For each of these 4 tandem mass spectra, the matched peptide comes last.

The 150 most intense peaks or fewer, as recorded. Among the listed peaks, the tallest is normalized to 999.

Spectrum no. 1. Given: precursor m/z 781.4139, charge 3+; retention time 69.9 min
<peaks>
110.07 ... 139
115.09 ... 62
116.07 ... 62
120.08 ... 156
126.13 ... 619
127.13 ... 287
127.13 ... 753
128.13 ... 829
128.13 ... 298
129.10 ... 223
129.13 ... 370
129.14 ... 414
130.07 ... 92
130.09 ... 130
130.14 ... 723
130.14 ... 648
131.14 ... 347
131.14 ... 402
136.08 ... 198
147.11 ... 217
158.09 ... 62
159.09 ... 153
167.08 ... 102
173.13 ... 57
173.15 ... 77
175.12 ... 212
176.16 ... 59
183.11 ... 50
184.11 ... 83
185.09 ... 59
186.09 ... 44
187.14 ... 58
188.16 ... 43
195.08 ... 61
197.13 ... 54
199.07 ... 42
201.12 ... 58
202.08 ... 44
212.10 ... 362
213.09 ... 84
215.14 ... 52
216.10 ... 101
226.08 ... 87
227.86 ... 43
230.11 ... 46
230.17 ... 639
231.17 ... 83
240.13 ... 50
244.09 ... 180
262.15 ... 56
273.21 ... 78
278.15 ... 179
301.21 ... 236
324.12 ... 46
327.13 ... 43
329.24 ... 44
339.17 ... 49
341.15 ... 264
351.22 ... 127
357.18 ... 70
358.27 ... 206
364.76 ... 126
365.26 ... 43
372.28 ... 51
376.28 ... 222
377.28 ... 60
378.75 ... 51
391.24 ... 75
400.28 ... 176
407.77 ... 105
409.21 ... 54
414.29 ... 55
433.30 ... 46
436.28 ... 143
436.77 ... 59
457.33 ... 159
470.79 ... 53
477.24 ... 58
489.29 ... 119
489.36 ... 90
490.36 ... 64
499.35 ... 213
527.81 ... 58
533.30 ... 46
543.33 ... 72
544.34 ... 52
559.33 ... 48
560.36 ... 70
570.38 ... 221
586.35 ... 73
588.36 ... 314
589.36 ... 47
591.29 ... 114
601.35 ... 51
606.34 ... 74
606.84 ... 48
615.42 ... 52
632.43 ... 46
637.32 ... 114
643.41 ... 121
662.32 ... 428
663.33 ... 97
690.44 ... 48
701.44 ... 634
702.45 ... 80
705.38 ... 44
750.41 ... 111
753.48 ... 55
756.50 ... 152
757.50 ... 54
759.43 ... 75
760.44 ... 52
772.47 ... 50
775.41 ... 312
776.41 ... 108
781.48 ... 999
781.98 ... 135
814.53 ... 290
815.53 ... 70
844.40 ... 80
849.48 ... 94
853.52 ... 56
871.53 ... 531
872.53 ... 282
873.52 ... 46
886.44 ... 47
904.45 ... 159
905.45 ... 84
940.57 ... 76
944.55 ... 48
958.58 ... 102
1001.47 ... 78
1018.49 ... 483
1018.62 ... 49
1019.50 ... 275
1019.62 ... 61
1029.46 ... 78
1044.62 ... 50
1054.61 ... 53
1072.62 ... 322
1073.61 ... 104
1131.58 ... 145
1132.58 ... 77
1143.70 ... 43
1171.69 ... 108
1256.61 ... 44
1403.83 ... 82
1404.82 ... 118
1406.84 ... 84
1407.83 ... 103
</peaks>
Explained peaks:
mz,ion
126.13,tag reporter
127.13,tag reporter
127.13,tag reporter
128.13,tag reporter
128.13,tag reporter
129.13,tag reporter
129.14,tag reporter
130.14,tag reporter
130.14,tag reporter
131.14,tag reporter
131.14,tag reporter
158.09,y1-NH3
159.09,immonium W
175.12,y1
230.17,intact tag
231.17,intact tag iso1
262.15,y2
327.13,internal DPN
339.17,internal NEI-H2O
341.15,internal PNE
357.18,internal NEI
378.75,b4++
457.33,b2
477.24,y4
533.30,b7-NH3++
591.29,y5
606.34,b8++
606.84,b8++ iso1
615.42,a3
643.41,b3
662.32,y6
663.33,y6 iso1
756.50,b4
757.50,b4 iso1
775.41,y7
776.41,y7 iso1
853.52,b5-H2O
871.53,b5
872.53,b5 iso1
886.44,y8-H2O
904.45,y8
905.45,y8 iso1
1001.47,y9-NH3
1018.49,y9
1019.50,y9 iso1
1131.58,y10
1132.58,y10 iso1
What it could be:
- K[TMT6plex]VWLDPNEINEIANTNSR - fairly confident
Mass error: -1.3 ppm; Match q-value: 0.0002; Protein's organism: Drosophila melanogaster

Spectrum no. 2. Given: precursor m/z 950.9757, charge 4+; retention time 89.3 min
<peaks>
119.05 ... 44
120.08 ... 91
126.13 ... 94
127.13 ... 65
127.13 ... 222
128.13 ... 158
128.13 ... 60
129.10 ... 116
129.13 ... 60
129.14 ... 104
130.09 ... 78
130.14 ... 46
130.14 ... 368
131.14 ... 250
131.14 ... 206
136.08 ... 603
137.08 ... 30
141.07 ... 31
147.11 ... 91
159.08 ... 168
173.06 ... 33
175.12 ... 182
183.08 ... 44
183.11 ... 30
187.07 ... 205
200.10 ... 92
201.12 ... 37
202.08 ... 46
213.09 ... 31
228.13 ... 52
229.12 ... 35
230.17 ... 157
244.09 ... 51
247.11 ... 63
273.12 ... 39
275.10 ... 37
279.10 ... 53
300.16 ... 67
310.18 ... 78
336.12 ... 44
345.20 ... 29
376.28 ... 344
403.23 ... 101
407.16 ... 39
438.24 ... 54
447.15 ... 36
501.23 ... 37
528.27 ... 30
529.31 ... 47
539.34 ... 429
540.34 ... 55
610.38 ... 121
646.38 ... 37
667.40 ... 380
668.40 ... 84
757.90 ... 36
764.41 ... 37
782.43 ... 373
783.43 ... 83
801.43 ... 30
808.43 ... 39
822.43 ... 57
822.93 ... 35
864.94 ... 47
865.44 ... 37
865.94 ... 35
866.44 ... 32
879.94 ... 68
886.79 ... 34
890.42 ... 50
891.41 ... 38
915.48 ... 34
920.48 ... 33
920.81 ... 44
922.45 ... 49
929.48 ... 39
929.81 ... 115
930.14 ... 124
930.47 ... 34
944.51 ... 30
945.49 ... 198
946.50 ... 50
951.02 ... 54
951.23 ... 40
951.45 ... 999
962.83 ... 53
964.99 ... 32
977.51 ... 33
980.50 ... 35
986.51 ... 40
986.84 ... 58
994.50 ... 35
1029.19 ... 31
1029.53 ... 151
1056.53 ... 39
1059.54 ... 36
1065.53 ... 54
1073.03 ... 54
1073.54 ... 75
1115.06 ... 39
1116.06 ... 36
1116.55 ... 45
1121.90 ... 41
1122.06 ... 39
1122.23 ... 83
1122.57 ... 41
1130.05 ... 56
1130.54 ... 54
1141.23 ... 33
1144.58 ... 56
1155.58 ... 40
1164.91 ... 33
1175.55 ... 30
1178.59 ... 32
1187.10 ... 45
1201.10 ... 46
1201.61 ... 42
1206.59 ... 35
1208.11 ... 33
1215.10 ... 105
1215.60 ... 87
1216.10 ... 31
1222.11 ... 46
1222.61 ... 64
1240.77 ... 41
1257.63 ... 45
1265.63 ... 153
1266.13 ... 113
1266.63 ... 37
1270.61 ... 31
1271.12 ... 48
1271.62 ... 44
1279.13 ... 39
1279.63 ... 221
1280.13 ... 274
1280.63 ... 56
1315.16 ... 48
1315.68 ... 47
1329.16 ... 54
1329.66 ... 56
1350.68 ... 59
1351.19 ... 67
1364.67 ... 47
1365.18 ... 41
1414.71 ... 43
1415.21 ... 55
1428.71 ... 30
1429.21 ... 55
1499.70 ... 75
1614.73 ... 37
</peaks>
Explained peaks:
mz,ion
120.08,immonium F
126.13,tag reporter
127.13,tag reporter
127.13,tag reporter
128.13,tag reporter
128.13,tag reporter
129.13,tag reporter
129.14,tag reporter
130.14,tag reporter
130.14,tag reporter
131.14,tag reporter
131.14,tag reporter
136.08,immonium Y
137.08,immonium Y iso1
159.08,a2
173.06,internal DG
187.07,b2
200.10,internal AQ
201.12,internal LD-CO
202.08,internal NS
228.13,internal LN
229.12,internal LD
230.17,intact tag
244.09,internal DGA
273.12,internal NSA
279.10,internal YD
300.16,b3
336.12,internal YDG
376.28,y1
407.16,internal QYD
501.23,b5
528.27,y7-H2O++
539.34,y2
540.34,y2 iso1
610.38,y3
667.40,y4
668.40,y4 iso1
764.41,y5-H2O
782.43,y5
783.43,y5 iso1
945.49,y6
946.50,y6 iso1
962.83,y23+++
1056.53,y7-NH3
1065.53,b19++
1122.06,b20++
1122.57,b20++ iso1
1144.58,y8
1206.59,b22-NH3++
1215.10,b22++
1215.60,b22++ iso1
1216.10,b22++ iso2
1270.61,b23-H2O++
1271.12,b23-H2O++ iso1
1271.62,b23-H2O++ iso2
1279.63,b23++
1280.13,b23++ iso1
1280.63,b23++ iso2
1329.16,b24++
1329.66,b24++ iso1
1364.67,b25++
1365.18,b25++ iso1
1428.71,b26++
1429.21,b26++ iso1
1499.70,b14
1614.73,b15
What it could be:
- DALNSALDDELARDDRVFILGEEVAQYDGAYK[TMT6plex] - confident
Mass error: -0.2 ppm; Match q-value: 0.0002; Protein's organism: Drosophila melanogaster

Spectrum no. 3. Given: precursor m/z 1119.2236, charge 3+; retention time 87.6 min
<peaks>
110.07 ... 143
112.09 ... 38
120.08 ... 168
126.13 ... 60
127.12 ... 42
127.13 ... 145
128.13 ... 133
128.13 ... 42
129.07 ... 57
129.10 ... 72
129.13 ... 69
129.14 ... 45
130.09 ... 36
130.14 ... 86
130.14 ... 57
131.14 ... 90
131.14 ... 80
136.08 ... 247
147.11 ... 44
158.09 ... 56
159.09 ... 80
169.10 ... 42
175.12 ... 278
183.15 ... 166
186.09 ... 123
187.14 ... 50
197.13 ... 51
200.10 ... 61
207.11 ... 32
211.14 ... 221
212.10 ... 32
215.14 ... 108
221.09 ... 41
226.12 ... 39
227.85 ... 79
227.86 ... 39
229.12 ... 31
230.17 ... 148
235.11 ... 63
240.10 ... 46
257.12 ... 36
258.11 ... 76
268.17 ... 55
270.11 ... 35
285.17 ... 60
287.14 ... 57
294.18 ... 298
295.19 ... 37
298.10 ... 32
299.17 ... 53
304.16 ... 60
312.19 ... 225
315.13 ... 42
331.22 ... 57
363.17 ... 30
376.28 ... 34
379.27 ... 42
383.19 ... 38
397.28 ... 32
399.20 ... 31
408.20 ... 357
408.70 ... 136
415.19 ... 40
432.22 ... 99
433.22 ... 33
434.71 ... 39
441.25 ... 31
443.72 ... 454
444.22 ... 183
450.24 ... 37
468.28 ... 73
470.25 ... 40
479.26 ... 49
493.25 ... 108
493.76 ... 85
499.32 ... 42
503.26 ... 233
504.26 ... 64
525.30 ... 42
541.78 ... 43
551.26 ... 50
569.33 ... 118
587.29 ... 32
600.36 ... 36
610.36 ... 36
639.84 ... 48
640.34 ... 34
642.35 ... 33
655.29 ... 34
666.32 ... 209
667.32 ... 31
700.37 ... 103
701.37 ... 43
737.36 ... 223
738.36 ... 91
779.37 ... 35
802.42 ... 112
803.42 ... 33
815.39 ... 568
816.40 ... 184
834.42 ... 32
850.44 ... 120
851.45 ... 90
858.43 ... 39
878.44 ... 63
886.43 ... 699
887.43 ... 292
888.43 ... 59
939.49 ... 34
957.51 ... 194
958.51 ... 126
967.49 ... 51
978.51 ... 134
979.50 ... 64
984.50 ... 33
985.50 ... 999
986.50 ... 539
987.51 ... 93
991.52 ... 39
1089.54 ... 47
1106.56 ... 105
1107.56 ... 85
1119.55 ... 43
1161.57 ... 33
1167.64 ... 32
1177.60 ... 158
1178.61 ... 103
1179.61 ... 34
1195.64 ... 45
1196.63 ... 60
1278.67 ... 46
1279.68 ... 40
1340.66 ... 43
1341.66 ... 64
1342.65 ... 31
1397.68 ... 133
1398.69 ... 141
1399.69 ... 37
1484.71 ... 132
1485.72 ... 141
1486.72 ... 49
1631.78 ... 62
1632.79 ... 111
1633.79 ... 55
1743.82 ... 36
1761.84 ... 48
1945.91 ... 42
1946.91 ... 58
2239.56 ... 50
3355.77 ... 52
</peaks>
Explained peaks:
mz,ion
110.07,immonium H
112.09,immonium R-NH3
120.08,immonium F
126.13,tag reporter
127.12,tag reporter
127.13,tag reporter
128.13,tag reporter
128.13,tag reporter
129.13,tag reporter
129.14,tag reporter
130.14,tag reporter
130.14,tag reporter
131.14,tag reporter
131.14,tag reporter
136.08,immonium Y
158.09,y1-NH3
175.12,y1
183.15,internal PL-CO
186.09,internal GQ
187.14,internal LT-CO
197.13,internal VP
200.10,internal AQ
207.11,internal FS-CO
211.14,internal PL
215.14,internal LT
221.09,internal GY
230.17,intact tag
235.11,internal FS
240.10,internal QE-H2O
257.12,internal QQ
258.11,internal QE
268.17,internal AVP
285.17,b3++
287.14,y2-NH3
294.18,internal PLT-H2O
295.19,internal PLT-H2O iso1
299.17,internal LGQ
304.16,y2
312.19,internal PLT
315.13,internal GQE
331.22,b1
363.17,internal YAQ
383.19,internal DAVP
399.20,b5-H2O++
408.20,b5++
408.70,b5++ iso1
415.19,y3-NH3
432.22,y3
433.22,y3 iso1
434.71,b6-H2O++
441.25,internal AQQL
443.72,b6++
444.22,b6++ iso1
468.28,b2
493.25,b7++
493.76,b7++ iso1
503.26,y4
504.26,y4 iso1
541.78,b8++
569.33,b3
610.36,internal PLTLGQ
639.84,b10-H2O++
640.34,b10-H2O++ iso1
666.32,y5
667.32,y5 iso1
700.37,b4
701.37,b4 iso1
737.36,y6
738.36,y6 iso1
815.39,b5
816.40,b5 iso1
850.44,y7
851.45,y7 iso1
858.43,a6
886.43,b6
887.43,b6 iso1
888.43,b6 iso2
957.51,a7
958.51,a7 iso1
967.49,b7-H2O
978.51,y8
979.50,y8 iso1
985.50,b7
986.50,b7 iso1
987.51,b7 iso2
1089.54,b18++
1106.56,y9
1107.56,y9 iso1
1167.64,a9
1177.60,y10
1178.61,y10 iso1
1179.61,y10 iso2
1195.64,b9
1196.63,b9 iso1
1278.67,b10-H2O
1279.68,b10-H2O iso1
1340.66,y11
1341.66,y11 iso1
1397.68,y12
1398.69,y12 iso1
1399.69,y12 iso2
1484.71,y13
1485.72,y13 iso1
1486.72,y13 iso2
1631.78,y14
1632.79,y14 iso1
1633.79,y14 iso2
1945.91,y17
1946.91,y17 iso1
What it could be:
- [TMT6plex]-THTMDAVPLTLGQEFSGYAQQLAYAQER at M+1 - fairly confident
- [TMT6plex]-THTMDAVPLTLGQ[Deamidated]EFSGYAQQLAYAQER - doubtful
Either deamidation, or the instrument picked a heavier isotope.
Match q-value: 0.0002; Protein's organism: Drosophila melanogaster

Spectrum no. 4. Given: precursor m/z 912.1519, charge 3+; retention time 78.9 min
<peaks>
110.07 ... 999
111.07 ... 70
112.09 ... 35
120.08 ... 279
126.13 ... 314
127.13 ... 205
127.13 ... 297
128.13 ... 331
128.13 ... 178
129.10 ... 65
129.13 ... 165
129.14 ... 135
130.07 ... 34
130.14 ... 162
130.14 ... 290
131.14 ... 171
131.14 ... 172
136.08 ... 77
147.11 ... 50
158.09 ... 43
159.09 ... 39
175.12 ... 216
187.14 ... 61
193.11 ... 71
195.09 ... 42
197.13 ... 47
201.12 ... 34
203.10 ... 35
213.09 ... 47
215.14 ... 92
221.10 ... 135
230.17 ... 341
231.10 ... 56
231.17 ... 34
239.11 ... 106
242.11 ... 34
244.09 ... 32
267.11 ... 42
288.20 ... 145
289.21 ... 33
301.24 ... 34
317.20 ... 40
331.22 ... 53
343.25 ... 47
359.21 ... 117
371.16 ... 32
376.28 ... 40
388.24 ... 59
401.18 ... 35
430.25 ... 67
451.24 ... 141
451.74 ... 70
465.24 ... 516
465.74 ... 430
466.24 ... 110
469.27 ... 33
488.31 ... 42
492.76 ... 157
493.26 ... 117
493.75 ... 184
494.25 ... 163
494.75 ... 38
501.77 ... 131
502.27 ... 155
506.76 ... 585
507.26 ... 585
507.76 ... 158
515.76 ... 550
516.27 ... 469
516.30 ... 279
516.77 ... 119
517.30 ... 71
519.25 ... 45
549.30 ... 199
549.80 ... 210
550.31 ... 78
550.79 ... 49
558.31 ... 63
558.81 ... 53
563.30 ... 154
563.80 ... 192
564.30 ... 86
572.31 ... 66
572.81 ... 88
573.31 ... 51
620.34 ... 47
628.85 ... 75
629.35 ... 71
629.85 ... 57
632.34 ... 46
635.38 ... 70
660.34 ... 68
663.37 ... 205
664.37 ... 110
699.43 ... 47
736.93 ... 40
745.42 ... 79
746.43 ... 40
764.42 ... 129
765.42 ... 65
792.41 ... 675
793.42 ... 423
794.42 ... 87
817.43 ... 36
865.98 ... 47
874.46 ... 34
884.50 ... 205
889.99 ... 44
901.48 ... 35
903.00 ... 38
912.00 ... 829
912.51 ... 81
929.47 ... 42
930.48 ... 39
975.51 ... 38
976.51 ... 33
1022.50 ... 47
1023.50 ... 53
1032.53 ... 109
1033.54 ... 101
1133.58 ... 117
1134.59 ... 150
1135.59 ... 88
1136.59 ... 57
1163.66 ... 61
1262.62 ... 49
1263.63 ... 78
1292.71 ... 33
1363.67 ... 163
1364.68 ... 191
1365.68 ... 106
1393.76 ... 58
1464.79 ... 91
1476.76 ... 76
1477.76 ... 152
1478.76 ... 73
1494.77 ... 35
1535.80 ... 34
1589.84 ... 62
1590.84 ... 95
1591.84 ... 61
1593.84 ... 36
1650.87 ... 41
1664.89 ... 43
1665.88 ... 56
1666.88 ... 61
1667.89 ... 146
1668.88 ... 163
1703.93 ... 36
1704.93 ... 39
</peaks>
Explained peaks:
mz,ion
110.07,immonium H
111.07,immonium H iso1
112.09,immonium R-NH3
120.08,immonium F
126.13,tag reporter
127.13,tag reporter
127.13,tag reporter
128.13,tag reporter
128.13,tag reporter
129.13,tag reporter
129.14,tag reporter
130.14,tag reporter
130.14,tag reporter
131.14,tag reporter
131.14,tag reporter
187.14,internal TI-CO
197.13,internal TI-H2O
203.10,internal TE-CO
213.09,internal TE-H2O
215.14,internal TI
221.10,internal HT-H2O
230.17,intact tag
231.10,internal TE
231.17,intact tag iso1
239.11,internal HT
244.09,y2-H2O
267.11,internal EH
317.20,b1
388.24,b2
401.18,y3-NH3
465.24,b6++
465.74,b6++ iso1
466.24,b6++ iso2
488.31,a3
506.76,b7-H2O++
507.26,b7-H2O++ iso1
507.76,b7-H2O++ iso2
515.76,b7++
516.27,b7++ iso1
516.30,b3
516.77,b7++ iso2
517.30,b3 iso1
519.25,y4
563.30,b8-H2O++
563.80,b8-H2O++ iso1
564.30,b8-H2O++ iso2
572.31,b8++
572.81,b8++ iso1
573.31,b8++ iso2
628.85,b9++
629.35,b9++ iso1
629.85,b9++ iso2
632.34,y5
635.38,a4
663.37,b4
664.37,b4 iso1
745.42,y6
746.43,y6 iso1
764.42,a5
765.42,a5 iso1
792.41,b5
793.42,b5 iso1
794.42,b5 iso2
874.46,y7
901.48,a6
929.47,b6
930.48,b6 iso1
975.51,y8
976.51,y8 iso1
1032.53,y9
1033.54,y9 iso1
1133.58,y10
1134.59,y10 iso1
1135.59,y10 iso2
1136.59,y10 iso3
1262.62,y11
1263.63,y11 iso1
1363.67,y12
1364.68,y12 iso1
1365.68,y12 iso2
1476.76,y13
1477.76,y13 iso1
1478.76,y13 iso2
1589.84,y14
1590.84,y14 iso1
1591.84,y14 iso2
What it could be:
- [TMT6plex]-SAQFEHTILITETGTEILTRDQ at M+2 - confident
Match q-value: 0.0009

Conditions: Species of origin: Drosophila melanogaster. iPOND (isolation of proteins on nascent DNA) coupled to TMT quantitative proteomics was used to identify replication fork-associated proteins in post-MZT Drosophila embryos and cultured S2 cells. EdU pulse-labelled samples were compared with thymidine chase controls across biological replicates multiplexed in one TMT experiment per system. Sample details: extract: iPOND streptavidin pull-down of EdU-labelled nascent chromatin; multiplexed conditions: EdU pulse and thymidine chase replicates. Proteins were cut into peptides with trypsin. Ions fragmented via HCD.